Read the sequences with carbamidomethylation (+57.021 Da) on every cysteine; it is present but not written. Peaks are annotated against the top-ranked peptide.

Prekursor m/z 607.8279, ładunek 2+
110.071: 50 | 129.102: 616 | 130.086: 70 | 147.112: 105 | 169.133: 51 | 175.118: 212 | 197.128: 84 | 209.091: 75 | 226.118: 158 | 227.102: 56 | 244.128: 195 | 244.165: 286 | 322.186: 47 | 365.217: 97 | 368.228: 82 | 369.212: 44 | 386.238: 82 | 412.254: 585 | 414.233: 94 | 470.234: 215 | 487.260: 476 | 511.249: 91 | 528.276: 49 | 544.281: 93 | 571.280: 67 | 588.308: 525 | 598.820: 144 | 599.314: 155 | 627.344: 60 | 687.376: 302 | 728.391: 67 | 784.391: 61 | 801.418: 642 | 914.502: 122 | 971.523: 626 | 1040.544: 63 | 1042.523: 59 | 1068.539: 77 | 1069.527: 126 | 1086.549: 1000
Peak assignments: [(175.118, "y1"), (226.118, "b2-18"), (227.102, "b2-17"), (244.128, "b2"), (386.238, "a4"), (414.233, "b4"), (470.234, "y4-17"), (487.260, "y4"), (511.249, "b5-17"), (528.276, "b5"), (571.280, "y5-17"), (588.308, "y5"), (598.820, "parent-18^2"), (599.314, "parent-17^2"), (627.344, "b6"), (687.376, "y6"), (728.391, "b7"), (784.391, "y7-17"), (801.418, "y7"), (914.502, "y8"), (971.523, "y9"), (1068.539, "y10-18"), (1069.527, "y10-17"), (1086.549, "y10")]
Ranked matches: {"KN(+0.98)GINVTPSQR": "99%"}
PTMs: deamidation on N2 | Formula: C50H87N17O18 | Cleavages seen: 8 of 10 | Source protein: Titin (TTN, Q8WZ42) | Taxon: Homo sapiens | Residues whose order the peaks leave open: P8-Q10

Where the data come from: This one is from Homo sapiens. Conditions of this sample: clinical group: histologically normal; time: adult; material: heart; extract: SDS-PAGE gel protein fractionation; method: gel fractionation, LTQ Orbitrap Elite; fraction: 04. The peptides result from digestion with trypsin. The method of fragmentation was HCD.